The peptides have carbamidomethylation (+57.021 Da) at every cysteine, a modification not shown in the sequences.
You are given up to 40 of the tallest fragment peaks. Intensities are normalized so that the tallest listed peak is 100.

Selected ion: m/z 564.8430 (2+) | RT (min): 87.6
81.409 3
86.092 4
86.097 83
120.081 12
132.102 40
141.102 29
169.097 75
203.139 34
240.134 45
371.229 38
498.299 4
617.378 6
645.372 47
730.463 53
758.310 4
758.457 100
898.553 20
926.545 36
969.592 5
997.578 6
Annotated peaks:
  132.102 y1 +L
  203.139 y2 +A
  371.229 y4 +PA
  498.299 b4
  645.372 b5 +F
  758.457 b6 +I
  926.545 b8 +PA
  997.578 b9 +A
  617.378 a5
  730.463 a6
  898.553 a8
  969.592 a9
  141.102 int. PA-CO
  169.097 int. PA
  240.134 int. PAA
  86.097 immonium L/I
  120.081 immonium F
Suggested sequence: RVEIFIPAAL
Assignment confidence: near certain
Formula: C54H89N13O13
Monoisotopic mass: 1127.6703 Da
Explained intensity: 98%
Observed mass: 1127.671 Da

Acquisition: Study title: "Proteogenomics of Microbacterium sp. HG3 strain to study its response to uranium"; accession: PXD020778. The origin of the sample is Microbacterium sp. Proteins were separated by SDS-PAGE, gel bands were excised and digested with trypsin, and peptides were analysed by nanoLC-MS/MS with a 180-min gradient on a Q Exactive HF. Conditions of this sample: strain: HG3. Digestion protease: trypsin. The instrument was Q Exactive HF.